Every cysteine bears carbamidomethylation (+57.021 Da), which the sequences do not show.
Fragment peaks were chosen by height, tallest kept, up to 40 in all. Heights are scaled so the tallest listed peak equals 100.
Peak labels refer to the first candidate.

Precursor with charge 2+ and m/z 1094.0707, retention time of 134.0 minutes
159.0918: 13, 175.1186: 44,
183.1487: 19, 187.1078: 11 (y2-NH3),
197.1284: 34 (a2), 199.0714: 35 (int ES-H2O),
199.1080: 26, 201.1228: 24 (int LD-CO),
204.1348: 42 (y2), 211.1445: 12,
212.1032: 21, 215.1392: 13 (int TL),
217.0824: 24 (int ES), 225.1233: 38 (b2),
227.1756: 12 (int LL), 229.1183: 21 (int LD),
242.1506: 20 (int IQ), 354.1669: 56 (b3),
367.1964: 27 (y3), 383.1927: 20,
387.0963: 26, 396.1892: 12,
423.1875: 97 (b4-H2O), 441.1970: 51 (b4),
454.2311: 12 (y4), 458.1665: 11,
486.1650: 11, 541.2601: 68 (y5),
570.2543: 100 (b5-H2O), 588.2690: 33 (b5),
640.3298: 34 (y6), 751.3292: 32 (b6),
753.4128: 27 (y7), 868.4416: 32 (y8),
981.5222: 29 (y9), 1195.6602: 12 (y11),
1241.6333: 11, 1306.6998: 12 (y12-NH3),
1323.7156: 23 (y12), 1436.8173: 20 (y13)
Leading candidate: [-17.0265]-QLESFYIQTLLDIVSSYGK
How sure: near certain
Lower-ranked matches: none
Formula: C102H155N21O32
Monoisotopic mass: 2186.1147 Da
Bond coverage: 15 of 18
Species: Homo sapiens

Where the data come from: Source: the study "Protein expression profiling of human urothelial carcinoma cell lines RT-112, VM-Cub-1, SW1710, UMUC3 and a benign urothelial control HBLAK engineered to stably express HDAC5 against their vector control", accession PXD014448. Sample organism: Homo sapiens. Recorded for this sample: strain: VM-CUB-1; material: cultured cells; genotype: empty vector control; health: urothelial carcinoma; medium: DMEM GlutaMAX with 10% fetal calf serum. Proteolysis was carried out with trypsin. MS instrument: Q Exactive | fragmentation: HCD.